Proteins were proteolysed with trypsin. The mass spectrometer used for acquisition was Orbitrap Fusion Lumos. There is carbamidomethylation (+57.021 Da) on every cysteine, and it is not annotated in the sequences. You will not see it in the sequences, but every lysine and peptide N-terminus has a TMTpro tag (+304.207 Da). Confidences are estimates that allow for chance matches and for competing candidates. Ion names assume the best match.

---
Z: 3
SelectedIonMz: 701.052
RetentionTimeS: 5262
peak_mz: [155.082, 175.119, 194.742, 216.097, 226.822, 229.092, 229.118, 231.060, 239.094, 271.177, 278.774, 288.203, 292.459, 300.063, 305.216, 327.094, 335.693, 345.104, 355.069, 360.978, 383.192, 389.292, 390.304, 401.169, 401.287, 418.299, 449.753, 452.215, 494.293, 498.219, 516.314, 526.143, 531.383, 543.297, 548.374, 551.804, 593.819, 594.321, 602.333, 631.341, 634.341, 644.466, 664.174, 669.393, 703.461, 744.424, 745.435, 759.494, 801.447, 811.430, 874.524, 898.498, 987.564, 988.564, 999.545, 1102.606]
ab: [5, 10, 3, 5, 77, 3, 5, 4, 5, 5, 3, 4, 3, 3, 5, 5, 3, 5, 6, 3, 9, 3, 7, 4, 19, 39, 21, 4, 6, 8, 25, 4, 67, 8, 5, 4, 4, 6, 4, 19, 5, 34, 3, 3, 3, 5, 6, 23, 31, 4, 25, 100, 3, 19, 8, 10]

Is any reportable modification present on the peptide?
Negative.

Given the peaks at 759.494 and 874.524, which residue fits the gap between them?
The distance between the peaks is 115.030, which fits the residue mass of aspartate (D), 115.027.

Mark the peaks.
int PG 155.08 | y1 175.12 | int NT 216.10 | int NN 229.09 | int LD 229.12 | int DD 231.06 | y2-NH3 271.18 | y2 288.20 | intact tag 305.22 | int DDN 345.10 | int PGLD 383.19 | a1 390.30 | int GLDD 401.17 | y3 401.29 | b1 418.30 | y8++ 449.75 | int PGLDD 498.22 | y4 516.31 | b2 531.38 | y5 631.34 | b3 644.47 | y6 744.42 | b4 759.49 | y7 801.45 | b5 874.52 | y8 898.50 | b6 988.56 | y9 999.55 | b7 1102.61

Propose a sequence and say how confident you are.
LLLDDNNTPGLDDILR (99%)